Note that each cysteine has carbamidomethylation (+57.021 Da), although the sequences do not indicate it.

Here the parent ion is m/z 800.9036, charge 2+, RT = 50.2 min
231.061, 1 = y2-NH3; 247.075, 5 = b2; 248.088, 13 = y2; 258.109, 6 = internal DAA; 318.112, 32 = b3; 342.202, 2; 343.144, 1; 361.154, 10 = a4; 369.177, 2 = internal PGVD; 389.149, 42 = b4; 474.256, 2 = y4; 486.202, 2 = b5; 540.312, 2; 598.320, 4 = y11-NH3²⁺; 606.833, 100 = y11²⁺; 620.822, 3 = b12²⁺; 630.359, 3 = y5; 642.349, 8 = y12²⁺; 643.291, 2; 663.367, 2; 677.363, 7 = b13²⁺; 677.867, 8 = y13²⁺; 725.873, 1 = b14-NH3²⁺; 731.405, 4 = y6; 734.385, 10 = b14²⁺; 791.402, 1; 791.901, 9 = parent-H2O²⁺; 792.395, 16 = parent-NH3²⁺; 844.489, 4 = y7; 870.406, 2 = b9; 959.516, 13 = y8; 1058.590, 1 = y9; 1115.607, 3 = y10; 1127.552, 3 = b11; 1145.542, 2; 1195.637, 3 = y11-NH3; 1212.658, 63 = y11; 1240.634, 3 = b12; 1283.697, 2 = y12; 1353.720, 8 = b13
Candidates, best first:
  MDAAPGVDLTRLLND	almost certain
PTMs: none; Molecular formula: C67H113N19O24S; Precursor mass error: -0.0 ppm; Intensity explained: 97%; Cleavages seen: 13 of 14; Neutral mass: 1599.793 Da; Order not shown by the fragments: M1-D2

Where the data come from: Experimental condition: run type: standard. Fragmentation technique: HCD. Origin: chemical peptide synthesis.